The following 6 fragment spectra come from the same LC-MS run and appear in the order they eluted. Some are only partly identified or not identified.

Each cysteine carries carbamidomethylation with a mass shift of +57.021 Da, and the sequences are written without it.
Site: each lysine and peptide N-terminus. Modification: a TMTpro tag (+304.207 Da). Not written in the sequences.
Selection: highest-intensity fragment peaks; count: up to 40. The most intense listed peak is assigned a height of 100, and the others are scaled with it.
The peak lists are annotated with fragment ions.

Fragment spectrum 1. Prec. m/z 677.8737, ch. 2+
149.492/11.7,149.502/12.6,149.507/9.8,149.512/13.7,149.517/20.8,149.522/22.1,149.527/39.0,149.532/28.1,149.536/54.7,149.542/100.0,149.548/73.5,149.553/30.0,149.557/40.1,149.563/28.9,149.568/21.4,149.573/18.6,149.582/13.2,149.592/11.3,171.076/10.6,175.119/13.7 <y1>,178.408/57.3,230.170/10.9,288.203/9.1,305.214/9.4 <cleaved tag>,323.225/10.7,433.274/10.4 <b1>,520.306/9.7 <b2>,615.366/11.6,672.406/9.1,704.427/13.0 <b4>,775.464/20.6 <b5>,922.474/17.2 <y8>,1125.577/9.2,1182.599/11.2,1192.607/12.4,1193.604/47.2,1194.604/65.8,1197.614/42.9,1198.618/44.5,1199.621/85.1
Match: QSLAAYNQR [0.75]

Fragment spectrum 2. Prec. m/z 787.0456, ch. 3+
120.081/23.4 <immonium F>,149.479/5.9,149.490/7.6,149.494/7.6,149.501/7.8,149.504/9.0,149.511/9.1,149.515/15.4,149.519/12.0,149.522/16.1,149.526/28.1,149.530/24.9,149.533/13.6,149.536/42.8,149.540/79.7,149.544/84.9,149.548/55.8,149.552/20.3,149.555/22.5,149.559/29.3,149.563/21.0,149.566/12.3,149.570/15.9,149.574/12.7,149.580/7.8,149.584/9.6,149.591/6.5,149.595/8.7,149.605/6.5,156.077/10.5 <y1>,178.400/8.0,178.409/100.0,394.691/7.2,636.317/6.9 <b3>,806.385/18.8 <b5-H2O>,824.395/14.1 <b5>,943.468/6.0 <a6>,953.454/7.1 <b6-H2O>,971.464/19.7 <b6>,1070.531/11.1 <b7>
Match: DSETSFVPTNM(ox)AVNYVQH [0.80]

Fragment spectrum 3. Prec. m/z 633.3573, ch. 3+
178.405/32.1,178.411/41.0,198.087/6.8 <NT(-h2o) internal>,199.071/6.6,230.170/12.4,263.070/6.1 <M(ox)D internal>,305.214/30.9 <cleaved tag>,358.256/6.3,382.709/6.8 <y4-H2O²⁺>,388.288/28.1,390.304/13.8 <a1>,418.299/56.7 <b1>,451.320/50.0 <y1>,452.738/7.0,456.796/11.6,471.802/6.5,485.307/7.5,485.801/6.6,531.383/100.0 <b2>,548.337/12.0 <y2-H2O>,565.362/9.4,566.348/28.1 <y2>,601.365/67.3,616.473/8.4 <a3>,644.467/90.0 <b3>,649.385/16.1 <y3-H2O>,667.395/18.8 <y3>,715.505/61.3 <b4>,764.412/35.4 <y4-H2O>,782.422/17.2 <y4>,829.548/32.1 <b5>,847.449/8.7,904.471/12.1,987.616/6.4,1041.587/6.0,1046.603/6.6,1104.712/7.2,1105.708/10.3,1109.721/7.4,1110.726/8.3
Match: ILIANT(-h2o)GM(ox)DTDK [0.80] / ILIANTGM(ox)D(-h2o)TDK [0.05]
The fragments leave the site open.

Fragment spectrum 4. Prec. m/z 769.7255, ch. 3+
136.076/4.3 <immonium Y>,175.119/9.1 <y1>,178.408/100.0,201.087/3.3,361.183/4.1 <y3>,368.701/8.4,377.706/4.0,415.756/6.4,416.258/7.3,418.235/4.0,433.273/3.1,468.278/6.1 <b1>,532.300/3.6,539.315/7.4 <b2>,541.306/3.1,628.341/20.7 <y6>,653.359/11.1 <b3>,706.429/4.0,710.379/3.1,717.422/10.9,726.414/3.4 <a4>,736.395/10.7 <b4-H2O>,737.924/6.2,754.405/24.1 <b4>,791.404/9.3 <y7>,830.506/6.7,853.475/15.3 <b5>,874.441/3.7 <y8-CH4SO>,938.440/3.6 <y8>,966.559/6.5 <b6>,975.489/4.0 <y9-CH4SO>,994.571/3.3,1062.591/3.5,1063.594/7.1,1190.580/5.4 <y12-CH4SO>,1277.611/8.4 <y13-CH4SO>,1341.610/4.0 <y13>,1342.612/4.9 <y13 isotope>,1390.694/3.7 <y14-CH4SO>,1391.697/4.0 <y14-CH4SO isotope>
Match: YANTVLSGGTTM(ox)YPGIADR [0.99]

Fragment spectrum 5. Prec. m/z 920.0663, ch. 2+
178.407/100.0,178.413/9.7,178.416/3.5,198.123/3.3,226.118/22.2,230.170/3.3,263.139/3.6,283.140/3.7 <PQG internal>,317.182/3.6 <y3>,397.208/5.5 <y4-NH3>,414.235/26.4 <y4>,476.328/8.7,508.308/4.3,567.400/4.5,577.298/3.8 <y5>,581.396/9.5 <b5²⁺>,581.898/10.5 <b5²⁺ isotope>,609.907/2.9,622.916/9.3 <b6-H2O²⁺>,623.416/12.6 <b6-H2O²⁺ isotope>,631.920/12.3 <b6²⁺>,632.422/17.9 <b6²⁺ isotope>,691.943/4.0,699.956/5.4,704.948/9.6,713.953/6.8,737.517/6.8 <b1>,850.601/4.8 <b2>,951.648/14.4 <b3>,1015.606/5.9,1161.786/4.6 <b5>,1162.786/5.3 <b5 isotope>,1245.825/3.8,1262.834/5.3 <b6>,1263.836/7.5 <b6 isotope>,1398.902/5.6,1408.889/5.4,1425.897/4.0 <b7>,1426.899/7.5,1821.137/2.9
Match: KLTPITYPQGL [0.99]

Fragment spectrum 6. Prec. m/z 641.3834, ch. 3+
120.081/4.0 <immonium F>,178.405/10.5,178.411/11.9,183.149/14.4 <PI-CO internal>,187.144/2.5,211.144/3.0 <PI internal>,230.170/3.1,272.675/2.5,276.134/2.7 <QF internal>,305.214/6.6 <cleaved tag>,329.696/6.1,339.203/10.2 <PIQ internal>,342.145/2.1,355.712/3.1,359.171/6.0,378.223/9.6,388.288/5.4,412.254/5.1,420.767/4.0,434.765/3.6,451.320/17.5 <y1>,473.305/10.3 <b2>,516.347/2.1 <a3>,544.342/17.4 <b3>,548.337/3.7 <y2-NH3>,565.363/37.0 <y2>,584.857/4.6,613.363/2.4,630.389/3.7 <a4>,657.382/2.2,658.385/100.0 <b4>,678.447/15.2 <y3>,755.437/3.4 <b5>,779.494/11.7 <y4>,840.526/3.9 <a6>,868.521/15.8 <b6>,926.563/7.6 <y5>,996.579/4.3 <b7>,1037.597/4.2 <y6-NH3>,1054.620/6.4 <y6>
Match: PAANPIQFTLNK [0.99]

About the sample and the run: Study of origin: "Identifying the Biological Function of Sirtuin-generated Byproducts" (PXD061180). This one is from Homo sapiens. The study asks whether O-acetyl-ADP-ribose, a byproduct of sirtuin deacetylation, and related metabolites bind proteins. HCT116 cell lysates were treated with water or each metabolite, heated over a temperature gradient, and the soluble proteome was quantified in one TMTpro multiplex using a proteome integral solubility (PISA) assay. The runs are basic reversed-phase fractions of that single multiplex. The sample: strain: HCT116; material: cell lysate; extract: soluble fraction after 48-58 °C heat gradient; multiplexed treatments: water control, O-acetyl-ADP-ribose, ADP-ribose, nicotinamide, NAD, AMP (1 mM each). Peptides were produced with trypsin as the protease. Fragmentation was carried out by HCD, with Orbitrap Fusion Lumos as the instrument.